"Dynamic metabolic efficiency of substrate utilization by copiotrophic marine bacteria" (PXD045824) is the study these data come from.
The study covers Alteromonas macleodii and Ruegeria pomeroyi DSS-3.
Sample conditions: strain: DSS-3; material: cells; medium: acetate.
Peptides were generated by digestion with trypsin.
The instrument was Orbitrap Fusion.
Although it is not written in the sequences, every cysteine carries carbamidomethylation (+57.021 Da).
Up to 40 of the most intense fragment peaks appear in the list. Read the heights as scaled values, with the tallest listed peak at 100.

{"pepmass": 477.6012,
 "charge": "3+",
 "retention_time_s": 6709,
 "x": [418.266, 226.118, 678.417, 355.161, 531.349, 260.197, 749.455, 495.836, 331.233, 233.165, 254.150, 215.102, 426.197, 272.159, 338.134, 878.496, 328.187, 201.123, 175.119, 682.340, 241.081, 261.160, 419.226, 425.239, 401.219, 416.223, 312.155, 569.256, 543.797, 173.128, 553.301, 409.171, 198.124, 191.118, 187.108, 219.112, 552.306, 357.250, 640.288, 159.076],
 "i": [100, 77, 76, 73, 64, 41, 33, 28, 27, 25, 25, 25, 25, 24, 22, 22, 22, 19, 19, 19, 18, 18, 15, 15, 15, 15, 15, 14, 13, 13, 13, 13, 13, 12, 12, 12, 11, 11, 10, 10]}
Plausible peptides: {"VDIPQEAFISALK": 0.99}
Molecular formula: C66H107N15O20 | Calculated mass: 1429.7817 Da | Error: +0.1 ppm | Intensity explained: 81% | Backbone bonds with an ion: 10 of 12 | Protein: Elongation factor 4 (lepA, Q5LUS0) | Protein's organism: Ruegeria pomeroyi
Fragment annotation: 159.076 int SA, 187.108 a2, 191.118 int AF-CO, 198.124 int PQ-CO, 201.123 y4-NH3++, 215.102 b2, 219.112 int AF, 226.118 int PQ, 233.165 int FI-CO, 254.150 int ISA-H2O, 260.197 y2, 261.160 int FI, 272.159 int ISA, 328.187 b3, 331.233 y3, 355.161 int PQE, 418.266 y4, 419.226 int AFIS, 425.239 b4, 426.197 int PQEA, 531.349 y5, 543.797 y10-NH3++, 552.306 y10++, 553.301 b5, 678.417 y6, 682.340 b6, 749.455 y7, 878.496 y8